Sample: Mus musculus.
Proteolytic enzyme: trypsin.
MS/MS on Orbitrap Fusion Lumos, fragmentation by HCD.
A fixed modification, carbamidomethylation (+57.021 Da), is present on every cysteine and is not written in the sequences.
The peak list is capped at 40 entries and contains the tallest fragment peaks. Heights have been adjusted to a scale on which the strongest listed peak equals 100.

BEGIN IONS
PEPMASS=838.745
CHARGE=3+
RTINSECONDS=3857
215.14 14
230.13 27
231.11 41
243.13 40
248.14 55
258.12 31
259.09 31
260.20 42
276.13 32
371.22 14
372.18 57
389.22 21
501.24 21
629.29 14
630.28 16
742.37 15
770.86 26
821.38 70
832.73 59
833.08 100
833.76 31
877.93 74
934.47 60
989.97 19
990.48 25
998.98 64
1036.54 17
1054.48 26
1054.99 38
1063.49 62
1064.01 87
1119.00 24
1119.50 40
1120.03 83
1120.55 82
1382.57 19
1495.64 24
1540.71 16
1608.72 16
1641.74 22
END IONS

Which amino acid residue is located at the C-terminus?
K, lysine.

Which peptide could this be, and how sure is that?
  QFLEELLTTQCDRFSQEEIK (confidence 99%)

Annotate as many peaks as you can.
833.08 = p-NH3^3+, 1120.03 = y18^2+, 877.93 = y14^2+, 821.38 = y13^2+, 998.98 = b16^2+, 1063.49 = b17^2+, 934.47 = y15^2+, 832.73 = p-H2O^3+, 372.18 = b3-NH3, 248.14 = a2, 260.20 = y2, 1119.50 = b18-NH3^2+, 243.13 = int LE, 1054.99 = b17-NH3^2+, 276.13 = b2, 258.12 = b2-H2O, 259.09 = int EE, 1054.48 = b17-H2O^2+, 770.86 = y12^2+, 990.48 = b16-NH3^2+, 1119.00 = b18-H2O^2+, 1641.74 = y13, 501.24 = b4-NH3, 389.22 = b3, 989.97 = b16-H2O^2+, 1036.54 = y8, 630.28 = b5-NH3, 1540.71 = y12, 742.37 = b6-H2O, 629.29 = b5-H2O, 215.14 = int LT

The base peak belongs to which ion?
m/z 833.08 corresponds to p-NH3^3+, i.e. the whole peptide after loss of ammonia.

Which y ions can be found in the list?
y2, y8, y12, y13, y14, y15 and y18.